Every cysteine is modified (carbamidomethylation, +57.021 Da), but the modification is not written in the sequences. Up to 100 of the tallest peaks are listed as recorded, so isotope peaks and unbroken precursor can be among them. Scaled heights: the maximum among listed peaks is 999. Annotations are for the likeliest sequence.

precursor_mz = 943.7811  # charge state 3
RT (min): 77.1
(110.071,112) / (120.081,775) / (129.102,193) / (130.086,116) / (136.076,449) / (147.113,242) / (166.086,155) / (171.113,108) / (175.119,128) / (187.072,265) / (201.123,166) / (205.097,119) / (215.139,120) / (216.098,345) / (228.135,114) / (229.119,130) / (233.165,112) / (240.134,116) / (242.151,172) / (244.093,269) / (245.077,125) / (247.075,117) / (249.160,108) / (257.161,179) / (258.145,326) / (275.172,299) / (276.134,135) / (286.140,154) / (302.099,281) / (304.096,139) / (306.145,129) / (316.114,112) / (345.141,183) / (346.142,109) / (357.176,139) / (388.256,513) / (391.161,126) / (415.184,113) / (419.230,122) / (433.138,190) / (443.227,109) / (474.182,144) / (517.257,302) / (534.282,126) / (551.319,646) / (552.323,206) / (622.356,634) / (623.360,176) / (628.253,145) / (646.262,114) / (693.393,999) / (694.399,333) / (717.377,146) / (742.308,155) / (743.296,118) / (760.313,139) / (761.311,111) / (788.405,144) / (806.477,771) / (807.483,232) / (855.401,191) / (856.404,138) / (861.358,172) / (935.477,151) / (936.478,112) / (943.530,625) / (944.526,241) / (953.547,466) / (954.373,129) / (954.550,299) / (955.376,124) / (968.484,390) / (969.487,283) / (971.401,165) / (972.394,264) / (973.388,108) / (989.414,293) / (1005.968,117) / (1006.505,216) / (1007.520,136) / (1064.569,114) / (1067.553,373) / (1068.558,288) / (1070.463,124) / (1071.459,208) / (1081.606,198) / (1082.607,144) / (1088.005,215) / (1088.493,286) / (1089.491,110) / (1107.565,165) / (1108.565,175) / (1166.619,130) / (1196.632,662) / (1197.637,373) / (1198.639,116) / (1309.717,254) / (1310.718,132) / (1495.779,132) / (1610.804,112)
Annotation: 120.08 (imm(F)), 129.10 (y1-H2O), 130.09 (y1-NH3), 136.08 (imm(Y)), 147.11 (y1), 171.11 (internal AV), 187.07 (internal GE), 201.12 (internal ID-CO), 216.10 (b2), 228.14 (internal GAV), 229.12 (internal ID), 242.15 (internal LQ), 244.09 (internal NE), 247.08 (internal MD), 257.16 (y2-H2O), 258.15 (y2-NH3), 275.17 (y2), 276.13 (internal QF), 302.10 (internal DGE), 304.10 (internal MDG), 306.15 (internal AAY), 345.14 (b3), 346.14 (internal VMD), 357.18 (internal IDQ), 388.26 (y3), 391.16 (internal DQF), 415.18 (internal DGEI), 419.23 (internal IAAY), 433.14 (internal MDGE), 474.18 (b4), 551.32 (y4), 552.32 (y4 13C), 622.36 (y5), 623.36 (y5 13C), 628.25 (b6-H2O), 646.26 (b6), 693.39 (y6), 694.40 (y6 13C), 742.31 (b7-H2O), 760.31 (b7), 761.31 (b7 13C), 806.48 (y7), 807.48 (y7 13C), 861.36 (b8), 953.55 (y8), 954.55 (y8 13C), 971.40 (b10-H2O), 972.39 (b10-NH3), 989.41 (b10), 1064.57 (y9-NH3), 1071.46 (b11-NH3), 1081.61 (y9), 1082.61 (y9 13C), 1088.49 (b11), 1089.49 (b11 13C), 1196.63 (y10), 1197.64 (y10 13C), 1198.64 (y10 13C2), 1309.72 (y11), 1310.72 (y11 13C), 1495.78 (y13), 1610.80 (y14)
Hits:
1. TNEETANTGAVMDGEIDQFIAAYLQK [99%]
PTMs: none
Chemical formula: C121H189N31O45S
Calculated monoisotopic mass: 2828.3175 Da
Intensity explained: 70%
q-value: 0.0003
Apparently also in the isolation window: FVQDHDLIVVADEIYSDLSYGGSHTAFASLPNMR (4+), giving 175.12 (y1), 517.26 (y4), 717.38 (y6), 788.41 (y7), 855.40 (b7), 935.48 (y8), 968.48 (b8), 1067.55 (b9), 1107.57 (y10), 1166.62 (b10)

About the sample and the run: Enzyme: trypsin. Instrument = Orbitrap Exploris 480; fragmentation = HCD.